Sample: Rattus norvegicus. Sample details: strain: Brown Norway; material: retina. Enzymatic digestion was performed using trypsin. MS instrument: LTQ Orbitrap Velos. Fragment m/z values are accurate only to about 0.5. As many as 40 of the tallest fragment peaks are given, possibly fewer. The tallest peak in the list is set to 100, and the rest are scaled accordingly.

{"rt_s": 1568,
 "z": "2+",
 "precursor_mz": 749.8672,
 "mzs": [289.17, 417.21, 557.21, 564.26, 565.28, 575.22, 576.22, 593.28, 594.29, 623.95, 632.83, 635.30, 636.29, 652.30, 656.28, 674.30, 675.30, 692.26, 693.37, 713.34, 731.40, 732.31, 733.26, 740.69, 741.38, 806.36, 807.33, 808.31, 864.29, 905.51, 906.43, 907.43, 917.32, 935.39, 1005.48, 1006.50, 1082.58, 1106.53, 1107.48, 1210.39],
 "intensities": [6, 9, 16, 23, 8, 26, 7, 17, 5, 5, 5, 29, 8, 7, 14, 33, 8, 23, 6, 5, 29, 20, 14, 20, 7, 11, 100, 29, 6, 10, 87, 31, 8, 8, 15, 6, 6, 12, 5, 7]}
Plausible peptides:
#1 FSSATVVGN[Deamidated]AFQGGR, probability 98%
Modifications: deamidation on N9
Theoretical neutral mass: 1497.7212 Da
Error: -0.9 ppm
Matched intensity: 82%
Source protein: Grifin (Grifin, O88644)
Location: 51-65
Organism: Rattus norvegicus
Observed mass: 1497.720 Da
Order taken from the database: F1-S2, S3-A4, G8-N9, G13-R15
Labelled peaks: 289.17: y3 | 417.21: y4 | 564.26: y5 | 575.22: b6-H2O | 593.28: b6 | 594.29: b6 M+1 | 623.95: y13-H2O²⁺ | 632.83: y13²⁺ | 635.30: y6 | 636.29: y6 M+1 | 674.30: b7-H2O | 675.30: b7-H2O M+1 | 692.26: b7 | 693.37: b7 M+1 | 731.40: b8-H2O | 740.69: prec-H2O²⁺ | 807.33: y8 | 808.31: y8 M+1 | 864.29: b9 | 906.43: y9 | 907.43: y9 M+1 | 917.32: b10-H2O | 935.39: b10 | 1005.48: y10 | 1006.50: y10 M+1 | 1082.58: b11 | 1106.53: y11 | 1107.48: y11 M+1